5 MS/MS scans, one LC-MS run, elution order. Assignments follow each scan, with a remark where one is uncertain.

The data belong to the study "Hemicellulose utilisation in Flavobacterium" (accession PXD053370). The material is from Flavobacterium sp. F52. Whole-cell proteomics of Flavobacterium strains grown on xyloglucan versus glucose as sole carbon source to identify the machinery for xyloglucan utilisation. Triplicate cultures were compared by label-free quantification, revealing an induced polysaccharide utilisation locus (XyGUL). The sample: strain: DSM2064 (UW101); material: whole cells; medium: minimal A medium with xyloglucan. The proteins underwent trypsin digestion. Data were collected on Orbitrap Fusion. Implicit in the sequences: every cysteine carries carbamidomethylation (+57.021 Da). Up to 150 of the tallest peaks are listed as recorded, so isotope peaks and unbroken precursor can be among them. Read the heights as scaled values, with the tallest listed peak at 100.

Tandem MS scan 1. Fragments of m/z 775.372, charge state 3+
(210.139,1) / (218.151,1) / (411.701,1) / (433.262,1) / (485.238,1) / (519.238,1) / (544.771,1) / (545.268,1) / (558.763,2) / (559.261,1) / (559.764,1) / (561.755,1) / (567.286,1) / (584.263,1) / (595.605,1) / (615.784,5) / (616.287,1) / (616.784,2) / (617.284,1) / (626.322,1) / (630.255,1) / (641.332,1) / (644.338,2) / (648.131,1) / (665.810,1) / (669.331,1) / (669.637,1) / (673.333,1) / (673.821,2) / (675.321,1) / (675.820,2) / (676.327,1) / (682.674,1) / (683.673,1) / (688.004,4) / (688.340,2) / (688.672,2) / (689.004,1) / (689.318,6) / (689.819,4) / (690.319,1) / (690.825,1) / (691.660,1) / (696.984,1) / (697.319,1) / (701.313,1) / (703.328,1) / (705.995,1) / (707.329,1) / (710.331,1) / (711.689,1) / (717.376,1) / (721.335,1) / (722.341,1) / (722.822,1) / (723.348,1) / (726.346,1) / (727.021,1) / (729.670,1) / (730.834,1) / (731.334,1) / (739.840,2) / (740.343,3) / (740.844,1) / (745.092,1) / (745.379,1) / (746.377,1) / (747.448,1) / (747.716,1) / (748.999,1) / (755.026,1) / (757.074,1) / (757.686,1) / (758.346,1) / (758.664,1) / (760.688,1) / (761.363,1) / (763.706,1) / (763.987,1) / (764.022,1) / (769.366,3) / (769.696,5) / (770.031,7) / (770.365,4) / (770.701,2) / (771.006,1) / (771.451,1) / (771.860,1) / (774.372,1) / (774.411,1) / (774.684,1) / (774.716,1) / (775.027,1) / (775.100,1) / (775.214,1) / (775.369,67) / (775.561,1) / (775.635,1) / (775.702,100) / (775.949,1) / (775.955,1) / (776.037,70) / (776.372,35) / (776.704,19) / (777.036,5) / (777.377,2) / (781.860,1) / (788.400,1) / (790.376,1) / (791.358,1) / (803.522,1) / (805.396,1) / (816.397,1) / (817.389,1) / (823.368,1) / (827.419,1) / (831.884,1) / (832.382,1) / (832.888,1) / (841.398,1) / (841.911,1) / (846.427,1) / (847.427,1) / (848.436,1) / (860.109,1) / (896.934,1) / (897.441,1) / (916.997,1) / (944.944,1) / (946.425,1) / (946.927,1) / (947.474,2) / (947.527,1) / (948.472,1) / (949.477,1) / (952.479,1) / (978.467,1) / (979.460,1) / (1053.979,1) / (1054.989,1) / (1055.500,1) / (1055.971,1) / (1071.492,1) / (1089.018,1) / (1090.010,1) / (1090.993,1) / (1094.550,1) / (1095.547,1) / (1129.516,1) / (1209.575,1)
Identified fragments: 218.15: y(2) +AK; 644.34: y(6); 745.38: y(7) +T; 846.43: y(8) +T; 947.47: y(9) +T; 1094.55: y(10) +F; 673.33: y(12)^2 +HN; 688.00: y(19)^3; 1089.02: y(20)^2 +N(+0.98); 726.35: y(20)^3; 816.40: b(8); 979.46: b(9) +Y; 558.76: b(10)^2 +H; 615.78: b(11)^2 +N; 689.32: b(12)^2 +F; 739.84: b(13)^2 +T; 790.38: b(14)^2 +T; 946.43: b(17)^2 +TPN; 1053.98: b(19)^2 +NT; 626.32: y(6)-H2O; 730.83: b(13)-H2O^2; 731.33: b(13)-NH3^2; 781.86: b(14)-NH3^2; 831.88: b(15)-H2O^2; 788.40: a(8); 769.37: parent-H2O^3; 769.70: parent-NH3^3; 775.37: parent^3; 559.26: b(10)^2 iso1; 559.76: b(10)^2 iso2; 616.29: b(11)^2 iso1; 616.78: b(11)^2 iso2; 617.28: b(11)^2 iso3; 688.34: y(19)^3 iso1; 688.67: y(19)^3 iso2; 689.00: y(19)^3 iso3; 689.82: b(12)^2 iso1; 690.32: b(12)^2 iso2; 690.83: b(12)^2 iso3; 740.34: b(13)^2 iso1; 740.84: b(13)^2 iso2; 746.38: y(7) iso1; 770.03: parent-NH3^3 iso1; 770.37: parent-NH3^3 iso2; 770.70: parent-NH3^3 iso3; 775.70: parent^3 iso1; 776.04: parent^3 iso2; 776.37: parent^3 iso3; 832.38: b(15)-H2O^2 iso1; 832.89: b(15)-H2O^2 iso2; 847.43: y(8) iso1; 848.44: y(8) iso2; 946.93: b(17)^2 iso1; 948.47: y(9) iso1; 949.48: y(9) iso2; 1095.55: y(10) iso1
Potential peptides: {"FN(+0.98)GGRPSVYHNFTTTPNNTAK": "fairly confident, 90%"}

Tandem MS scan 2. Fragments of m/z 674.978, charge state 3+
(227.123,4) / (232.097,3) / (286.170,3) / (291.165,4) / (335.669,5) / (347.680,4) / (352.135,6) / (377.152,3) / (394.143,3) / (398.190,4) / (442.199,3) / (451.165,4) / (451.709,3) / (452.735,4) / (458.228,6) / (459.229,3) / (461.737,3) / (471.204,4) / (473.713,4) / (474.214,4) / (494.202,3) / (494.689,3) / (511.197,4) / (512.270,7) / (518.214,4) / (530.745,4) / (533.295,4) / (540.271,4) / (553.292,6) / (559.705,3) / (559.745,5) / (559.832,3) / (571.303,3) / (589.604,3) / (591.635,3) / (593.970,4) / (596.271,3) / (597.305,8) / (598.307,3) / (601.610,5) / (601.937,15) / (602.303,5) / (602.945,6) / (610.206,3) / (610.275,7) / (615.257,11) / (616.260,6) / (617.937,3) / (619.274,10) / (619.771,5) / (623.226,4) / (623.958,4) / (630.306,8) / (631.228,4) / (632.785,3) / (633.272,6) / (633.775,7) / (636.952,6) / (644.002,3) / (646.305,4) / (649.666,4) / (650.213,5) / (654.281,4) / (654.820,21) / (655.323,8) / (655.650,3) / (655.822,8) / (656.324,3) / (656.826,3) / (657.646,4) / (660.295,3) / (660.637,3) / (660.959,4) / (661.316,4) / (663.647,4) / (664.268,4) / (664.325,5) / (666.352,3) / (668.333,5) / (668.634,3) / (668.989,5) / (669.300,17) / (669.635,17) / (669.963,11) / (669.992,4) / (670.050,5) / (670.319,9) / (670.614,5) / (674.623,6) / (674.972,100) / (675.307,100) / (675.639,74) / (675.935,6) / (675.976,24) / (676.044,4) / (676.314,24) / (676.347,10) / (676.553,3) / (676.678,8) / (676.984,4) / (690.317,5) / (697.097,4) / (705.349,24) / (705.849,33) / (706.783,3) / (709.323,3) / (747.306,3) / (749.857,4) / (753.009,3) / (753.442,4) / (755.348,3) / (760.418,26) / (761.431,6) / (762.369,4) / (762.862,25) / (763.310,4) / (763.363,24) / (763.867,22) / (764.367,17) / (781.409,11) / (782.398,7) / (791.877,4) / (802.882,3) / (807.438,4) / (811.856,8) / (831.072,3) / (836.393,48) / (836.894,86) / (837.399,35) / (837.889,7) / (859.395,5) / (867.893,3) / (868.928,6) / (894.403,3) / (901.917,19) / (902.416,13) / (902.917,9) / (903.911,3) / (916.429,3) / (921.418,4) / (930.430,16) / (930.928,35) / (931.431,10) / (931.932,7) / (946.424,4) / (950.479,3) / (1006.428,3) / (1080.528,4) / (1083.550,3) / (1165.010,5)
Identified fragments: 553.29: y(4); 668.33: y(5) +D; 781.41: y(6) +L; 597.31: y(10)^2; 654.82: y(11)^2 +N(+0.98); 705.35: y(12)^2 +T; 762.86: y(13)^2 +D; 836.39: y(14)^2 +F; 901.92: y(15)^2 +M; 601.61: y(15)^3; 930.43: y(16)^2 +G; 352.14: b(3) +YGM; 646.31: y(11)-NH3^2; 921.42: y(16)-H2O^2; 669.30: parent-NH3^3; 674.97: parent^3; 394.14: MFD internal; 451.17: GMFD internal; 655.32: y(11)^2 iso1; 655.82: y(11)^2 iso2; 656.32: y(11)^2 iso3; 669.64: parent-NH3^3 iso1; 669.96: parent-NH3^3 iso2; 675.31: parent^3 iso1; 675.64: parent^3 iso2; 675.98: parent^3 iso3; 705.85: y(12)^2 iso1; 763.36: y(13)^2 iso1; 763.87: y(13)^2 iso2; 764.37: y(13)^2 iso3; 836.89: y(14)^2 iso1; 837.40: y(14)^2 iso2; 902.42: y(15)^2 iso1; 902.92: y(15)^2 iso2; 930.93: y(16)^2 iso1; 931.43: y(16)^2 iso2; 931.93: y(16)^2 iso3
Potential peptides: {"YGMFDTN(+0.98)GNQILDKYDK": "fairly confident, 90%"}

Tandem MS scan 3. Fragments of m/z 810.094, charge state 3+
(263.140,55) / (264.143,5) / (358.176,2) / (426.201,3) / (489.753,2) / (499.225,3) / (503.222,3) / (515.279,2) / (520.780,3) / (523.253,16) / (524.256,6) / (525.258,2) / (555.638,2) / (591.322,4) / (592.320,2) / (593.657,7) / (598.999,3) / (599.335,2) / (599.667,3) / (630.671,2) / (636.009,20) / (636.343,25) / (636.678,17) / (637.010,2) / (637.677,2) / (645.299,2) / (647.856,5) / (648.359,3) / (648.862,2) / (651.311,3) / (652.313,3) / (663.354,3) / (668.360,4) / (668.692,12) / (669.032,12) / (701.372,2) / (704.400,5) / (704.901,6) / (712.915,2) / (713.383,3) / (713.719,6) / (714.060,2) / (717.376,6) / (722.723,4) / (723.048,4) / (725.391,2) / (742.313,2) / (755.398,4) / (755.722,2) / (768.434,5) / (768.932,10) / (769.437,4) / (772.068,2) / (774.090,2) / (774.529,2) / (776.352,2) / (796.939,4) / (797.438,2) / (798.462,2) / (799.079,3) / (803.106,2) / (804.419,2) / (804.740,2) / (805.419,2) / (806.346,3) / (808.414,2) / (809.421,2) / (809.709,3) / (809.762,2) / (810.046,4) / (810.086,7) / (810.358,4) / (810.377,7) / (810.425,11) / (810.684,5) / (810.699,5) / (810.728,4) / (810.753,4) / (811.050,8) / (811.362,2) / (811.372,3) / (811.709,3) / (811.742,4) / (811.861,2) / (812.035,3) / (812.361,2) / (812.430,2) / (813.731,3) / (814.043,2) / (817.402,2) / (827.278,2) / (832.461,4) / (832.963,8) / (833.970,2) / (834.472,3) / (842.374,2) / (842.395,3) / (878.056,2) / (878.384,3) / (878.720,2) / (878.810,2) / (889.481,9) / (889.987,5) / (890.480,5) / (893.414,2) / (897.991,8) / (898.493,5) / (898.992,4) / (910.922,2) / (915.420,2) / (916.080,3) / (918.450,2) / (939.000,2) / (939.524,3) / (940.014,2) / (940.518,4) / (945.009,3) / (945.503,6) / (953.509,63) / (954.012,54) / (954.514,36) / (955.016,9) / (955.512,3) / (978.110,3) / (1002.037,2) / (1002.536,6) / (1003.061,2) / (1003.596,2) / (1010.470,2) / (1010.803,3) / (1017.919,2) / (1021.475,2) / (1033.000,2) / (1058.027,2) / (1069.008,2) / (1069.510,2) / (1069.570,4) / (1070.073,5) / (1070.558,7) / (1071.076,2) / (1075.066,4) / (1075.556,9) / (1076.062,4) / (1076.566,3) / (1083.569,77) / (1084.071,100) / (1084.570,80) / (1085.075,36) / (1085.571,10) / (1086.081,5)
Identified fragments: 263.14: y(2) +PF; 426.20: y(3) +Y; 523.25: y(4) +P; 651.31: y(5) +Q; 893.41: y(8) +GAN; 1021.48: y(9) +Q; 515.28: b(5); 591.32: b(11)^2; 647.86: b(12)^2 +I; 704.40: b(13)^2 +I; 768.43: b(14)^2 +Q; 796.94: b(15)^2 +G; 832.46: b(16)^2 +A; 889.48: b(17)^2 +N; 953.51: b(18)^2 +Q; 1002.04: b(19)^2 +P; 1083.57: b(20)^2 +Y; 812.43: b(8)-H2O; 945.01: b(18)-NH3^2; 1075.07: b(20)-NH3^2; 804.42: parent-NH3^3; 810.09: parent^3; 358.18: PYP internal; 503.22: NQPY internal; 264.14: y(2) iso1; 524.26: y(4) iso1; 525.26: y(4) iso2; 648.36: b(12)^2 iso1; 648.86: b(12)^2 iso2; 704.90: b(13)^2 iso1; 797.44: b(15)^2 iso1; 810.43: parent^3 iso1; 832.96: b(16)^2 iso1; 889.99: b(17)^2 iso1; 945.50: b(18)-NH3^2 iso1; 954.01: b(18)^2 iso1; 954.51: b(18)^2 iso2; 955.02: b(18)^2 iso3; 1084.07: b(20)^2 iso1; 1084.57: b(20)^2 iso2; 1085.08: b(20)^2 iso3
Potential peptides: {"GKVTEPAFHTLIIQGANQPYPF": "confident, 99%"}

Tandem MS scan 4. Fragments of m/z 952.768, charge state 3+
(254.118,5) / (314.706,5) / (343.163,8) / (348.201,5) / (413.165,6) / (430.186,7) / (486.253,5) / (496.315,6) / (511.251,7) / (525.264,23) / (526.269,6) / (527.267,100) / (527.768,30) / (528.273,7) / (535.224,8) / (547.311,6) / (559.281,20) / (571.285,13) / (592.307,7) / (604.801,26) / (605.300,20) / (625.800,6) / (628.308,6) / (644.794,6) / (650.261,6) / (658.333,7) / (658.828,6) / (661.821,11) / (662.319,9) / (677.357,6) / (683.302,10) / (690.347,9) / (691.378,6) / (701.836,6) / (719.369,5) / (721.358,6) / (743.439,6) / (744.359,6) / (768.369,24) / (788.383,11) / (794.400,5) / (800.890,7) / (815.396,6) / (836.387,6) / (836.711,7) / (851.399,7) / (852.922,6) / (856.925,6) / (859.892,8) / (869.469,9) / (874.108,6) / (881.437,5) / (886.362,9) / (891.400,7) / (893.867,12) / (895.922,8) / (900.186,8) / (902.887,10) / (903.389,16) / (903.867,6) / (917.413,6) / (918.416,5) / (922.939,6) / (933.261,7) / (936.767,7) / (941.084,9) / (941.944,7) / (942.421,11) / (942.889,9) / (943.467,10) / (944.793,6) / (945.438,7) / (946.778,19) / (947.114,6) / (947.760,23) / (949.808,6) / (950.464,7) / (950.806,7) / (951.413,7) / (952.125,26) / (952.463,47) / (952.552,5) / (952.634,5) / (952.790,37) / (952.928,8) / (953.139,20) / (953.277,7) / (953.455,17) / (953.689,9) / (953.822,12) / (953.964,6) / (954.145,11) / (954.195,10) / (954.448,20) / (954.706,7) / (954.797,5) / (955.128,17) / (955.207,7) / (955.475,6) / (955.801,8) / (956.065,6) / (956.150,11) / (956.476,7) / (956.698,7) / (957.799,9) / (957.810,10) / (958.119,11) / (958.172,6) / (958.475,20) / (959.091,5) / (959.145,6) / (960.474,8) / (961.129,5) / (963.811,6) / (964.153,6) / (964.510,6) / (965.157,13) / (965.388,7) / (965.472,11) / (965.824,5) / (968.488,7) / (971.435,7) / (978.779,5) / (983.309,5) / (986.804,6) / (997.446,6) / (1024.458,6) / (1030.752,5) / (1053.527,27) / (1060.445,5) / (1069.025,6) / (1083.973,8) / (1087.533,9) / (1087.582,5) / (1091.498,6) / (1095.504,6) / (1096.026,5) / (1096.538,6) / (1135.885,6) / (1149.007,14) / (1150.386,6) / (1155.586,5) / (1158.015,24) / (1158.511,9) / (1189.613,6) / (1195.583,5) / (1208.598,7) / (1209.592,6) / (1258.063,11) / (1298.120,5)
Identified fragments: 559.28: y(5); 788.38: y(7) +TQ; 1053.53: y(10) +PPA; 527.27: y(10)^2; 851.40: y(16)^2; 1083.97: y(20)^2; 343.16: b(3) +DQV; 430.19: b(4) +S; 690.35: b(6) +IF; 1024.46: b(9) +GNY; 1149.01: y(21)-NH3^2; 1298.12: y(24)-H2O^2; 413.17: b(4)-NH3; 525.26: b(5)-H2O; 946.78: parent-H2O^3; 592.31: PPATQP internal; 526.27: b(5)-H2O iso1; 527.77: y(10)^2 iso1; 528.27: y(10)^2 iso2; 947.11: parent-H2O^3 iso1
Potential peptides: {"DQVSIFGNYMN(+0.98)GFQNSPPATQPDATR": "tentative, 60%", "DQVSIFGNYMNGFQN(+0.98)SPPATQPDATR": "doubtful, 10%", "something else": "doubtful, 30%"}

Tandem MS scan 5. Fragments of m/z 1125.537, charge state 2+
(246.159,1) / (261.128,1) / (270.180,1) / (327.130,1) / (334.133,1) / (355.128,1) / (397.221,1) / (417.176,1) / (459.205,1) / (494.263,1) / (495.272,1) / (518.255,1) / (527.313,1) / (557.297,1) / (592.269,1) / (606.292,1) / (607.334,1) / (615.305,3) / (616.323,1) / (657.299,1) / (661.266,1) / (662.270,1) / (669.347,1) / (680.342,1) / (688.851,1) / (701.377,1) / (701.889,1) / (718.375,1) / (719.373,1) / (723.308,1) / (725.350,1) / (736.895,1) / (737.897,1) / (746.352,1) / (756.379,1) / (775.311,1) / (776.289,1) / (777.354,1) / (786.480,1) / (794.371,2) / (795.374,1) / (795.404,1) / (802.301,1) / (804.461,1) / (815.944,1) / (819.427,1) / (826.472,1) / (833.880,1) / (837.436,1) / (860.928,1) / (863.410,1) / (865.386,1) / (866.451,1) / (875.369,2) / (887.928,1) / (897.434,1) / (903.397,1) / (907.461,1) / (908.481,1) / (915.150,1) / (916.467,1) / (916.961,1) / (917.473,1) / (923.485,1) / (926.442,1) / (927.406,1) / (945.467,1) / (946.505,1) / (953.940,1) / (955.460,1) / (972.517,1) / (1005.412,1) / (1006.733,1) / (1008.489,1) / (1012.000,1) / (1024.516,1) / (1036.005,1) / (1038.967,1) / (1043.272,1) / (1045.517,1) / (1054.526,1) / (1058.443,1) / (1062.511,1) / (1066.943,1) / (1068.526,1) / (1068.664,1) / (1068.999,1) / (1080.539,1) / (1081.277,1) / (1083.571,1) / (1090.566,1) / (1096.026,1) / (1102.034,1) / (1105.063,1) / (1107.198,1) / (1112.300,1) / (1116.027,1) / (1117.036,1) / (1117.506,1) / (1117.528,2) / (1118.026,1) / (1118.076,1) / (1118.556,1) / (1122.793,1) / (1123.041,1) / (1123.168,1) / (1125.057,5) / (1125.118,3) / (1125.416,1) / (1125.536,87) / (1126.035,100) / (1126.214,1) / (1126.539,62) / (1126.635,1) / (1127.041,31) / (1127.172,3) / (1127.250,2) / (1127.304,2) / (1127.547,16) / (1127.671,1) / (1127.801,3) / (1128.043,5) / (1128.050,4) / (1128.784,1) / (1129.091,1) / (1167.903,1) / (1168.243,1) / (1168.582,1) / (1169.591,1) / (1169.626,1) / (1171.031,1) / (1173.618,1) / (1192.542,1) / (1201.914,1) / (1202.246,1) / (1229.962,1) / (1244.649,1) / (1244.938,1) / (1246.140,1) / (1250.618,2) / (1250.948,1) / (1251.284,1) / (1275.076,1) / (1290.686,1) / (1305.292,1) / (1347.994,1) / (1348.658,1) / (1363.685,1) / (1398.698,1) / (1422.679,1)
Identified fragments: 246.16: y(2) +AR; 494.26: y(4) +TF; 680.34: y(6) +AD; 794.37: y(8) +GG; 907.46: y(9) +I; 737.90: y(14)^2; 795.40: y(15)^2 +D; 916.47: y(17)^2 +LE; 1024.52: y(19)^2 +TD; 661.27: b(6); 776.29: b(7) +D; 875.37: b(8) +V; 592.27: y(5)-NH3; 777.35: y(8)-NH3; 1005.41: b(9)-NH3; 1117.51: b(10)-H2O; 1117.04: parent-NH3^2; 1125.54: parent^2; 795.37: y(8) iso1; 916.96: y(17)^2 iso1; 1126.04: parent^2 iso1; 1126.54: parent^2 iso2; 1127.04: parent^2 iso3
Potential peptides: {"N(+0.98)STDLEDVFLAHIGGADTFAR": "tentative, 45%", "something else": "tentative, 55%"}